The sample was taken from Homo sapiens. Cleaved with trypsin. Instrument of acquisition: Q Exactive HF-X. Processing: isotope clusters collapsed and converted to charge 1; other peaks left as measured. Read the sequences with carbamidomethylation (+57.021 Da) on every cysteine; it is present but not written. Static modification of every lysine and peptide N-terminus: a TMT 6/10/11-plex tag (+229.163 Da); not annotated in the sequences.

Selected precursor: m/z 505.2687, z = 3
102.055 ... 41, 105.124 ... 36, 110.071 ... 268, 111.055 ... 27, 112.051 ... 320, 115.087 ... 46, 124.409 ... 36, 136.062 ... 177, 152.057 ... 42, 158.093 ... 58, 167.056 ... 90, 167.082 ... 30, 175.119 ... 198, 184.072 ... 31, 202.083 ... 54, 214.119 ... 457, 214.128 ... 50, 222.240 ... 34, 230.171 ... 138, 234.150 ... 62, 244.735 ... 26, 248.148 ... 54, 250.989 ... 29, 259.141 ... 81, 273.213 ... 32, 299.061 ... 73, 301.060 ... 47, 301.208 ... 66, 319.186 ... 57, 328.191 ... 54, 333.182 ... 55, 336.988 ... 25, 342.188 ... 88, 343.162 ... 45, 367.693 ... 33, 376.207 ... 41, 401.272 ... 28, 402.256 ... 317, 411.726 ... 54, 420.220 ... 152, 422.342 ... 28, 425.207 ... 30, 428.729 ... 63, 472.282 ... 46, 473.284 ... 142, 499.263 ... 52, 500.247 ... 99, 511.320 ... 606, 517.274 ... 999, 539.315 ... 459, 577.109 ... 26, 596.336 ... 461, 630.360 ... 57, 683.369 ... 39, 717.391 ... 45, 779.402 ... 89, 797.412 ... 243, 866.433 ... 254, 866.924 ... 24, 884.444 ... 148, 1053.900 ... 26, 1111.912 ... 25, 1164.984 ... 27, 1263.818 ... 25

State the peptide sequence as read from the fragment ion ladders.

Precursor record: m/z 505.2687 | charge 3+ | neutral mass 1512.784 Da.

y series, reading in from the C-terminus, initial value water plus a proton (19.018):
y1 175.119: +156.101 = R
y(n) 420.220: +245.101 = maybe M + N; order not shown
y(n) 517.274: +97.054 = P
y(n) 630.360: +113.086 = L/I
y(n) 717.391: +87.031 = S
MH+ minus the last y ion: 796.40 = a gap, not read here

b ions, from the N-terminus, starting at a proton (1.007):
b1 301.208: +300.201 = A with the terminal +229.16
b2 402.256: +101.048 = T
b3 539.315: +137.059 = H
b4 596.336: +57.021 = G
b5 683.369: +87.033 = S
b6 797.412: +114.043 = N
b7 884.444: +87.032 = S

Together the steps give ATHGSNSLP{245.101}R, with each open stretch written as its mass. Each L may be isoleucine.

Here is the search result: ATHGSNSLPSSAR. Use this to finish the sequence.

245.101 Da is SSA, whose residues add up to 245.101.
Total: 1512.785 Da calculated, 1512.784 Da from the precursor.

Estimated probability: 99%
Peak annotations:
| m/z | ion |
|---|---|
| 517.274 | y5 |
| 511.320 | a3 |
| 596.336 | b4 |
| 539.315 | b3 |
| 402.256 | b2 |
| 110.071 | imm H |
| 866.433 | b7-H2O |
| 797.412 | b6 |
| 175.119 | y1 |
| 420.220 | y4 |
| 884.444 | b7 |
| 230.171 | tag ion |
| 500.247 | y5-NH3 |
| 779.402 | b6-H2O |
| 342.188 | b5^2+ |
| 259.141 | y5^2+ |
| 301.208 | b1 |
| 158.093 | y1-NH3 |
| 630.360 | y6 |
| 202.083 | int. SN |
| 499.263 | b8^2+ |
| 343.162 | int. PSSA |
| 717.391 | y7 |
| 683.369 | b5 |
| 273.213 | a1 |
| 184.072 | int. SN-H2O |